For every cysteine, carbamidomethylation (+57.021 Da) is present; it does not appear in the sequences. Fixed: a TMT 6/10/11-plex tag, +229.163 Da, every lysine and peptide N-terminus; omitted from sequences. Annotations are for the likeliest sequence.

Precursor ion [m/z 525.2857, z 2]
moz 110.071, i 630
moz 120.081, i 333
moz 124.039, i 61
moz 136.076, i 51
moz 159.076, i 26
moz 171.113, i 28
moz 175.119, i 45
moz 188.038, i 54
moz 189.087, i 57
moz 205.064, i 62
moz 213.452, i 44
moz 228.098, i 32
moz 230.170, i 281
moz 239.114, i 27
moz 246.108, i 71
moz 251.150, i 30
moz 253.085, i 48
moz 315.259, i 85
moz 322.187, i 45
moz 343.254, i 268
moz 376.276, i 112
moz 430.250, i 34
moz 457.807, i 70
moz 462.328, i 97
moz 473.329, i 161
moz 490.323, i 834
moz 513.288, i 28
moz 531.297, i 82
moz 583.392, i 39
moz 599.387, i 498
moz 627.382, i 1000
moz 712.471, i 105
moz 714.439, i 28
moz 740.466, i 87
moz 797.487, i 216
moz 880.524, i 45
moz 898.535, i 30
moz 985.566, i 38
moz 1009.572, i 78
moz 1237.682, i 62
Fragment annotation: y2 (253.085); b1 (343.254); b2 (490.323); b3 (627.382); b4 (740.466); b5 (797.487); y2-CH4SO (189.087); y3-CH4SO (246.108); b6-CH4SO (880.524); a1 (315.259); a2 (462.328); a3 (599.387); a4 (712.471); LG internal (171.113); GM(ox) internal (205.064); HL internal (251.150); immonium H (110.071); immonium F (120.081); tag ion (230.170)
Best candidate: LFHLGM(ox)S, 95%
Calculated monoisotopic mass: 1048.5578 Da; Bonds covered: 5 of 6; Source protein: Sulfide:quinone oxidoreductase, mitochondrial (SQOR, Q9Y6N5); Order taken from the database: M6-S7

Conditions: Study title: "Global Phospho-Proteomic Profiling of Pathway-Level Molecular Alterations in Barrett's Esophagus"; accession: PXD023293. organism=Homo sapiens. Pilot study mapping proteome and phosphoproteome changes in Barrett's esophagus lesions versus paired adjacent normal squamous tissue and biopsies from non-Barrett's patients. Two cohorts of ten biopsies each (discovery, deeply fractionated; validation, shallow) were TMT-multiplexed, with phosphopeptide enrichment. Sample details: material: esophageal biopsy; multiplexed: Barrett's esophagus, paired adjacent normal and non-Barrett's control biopsies. The protease here was trypsin. Measurements were performed with Q Exactive HF-X as the instrument. Fragment peaks have been charge-reduced to 1+ wherever their charge could be determined.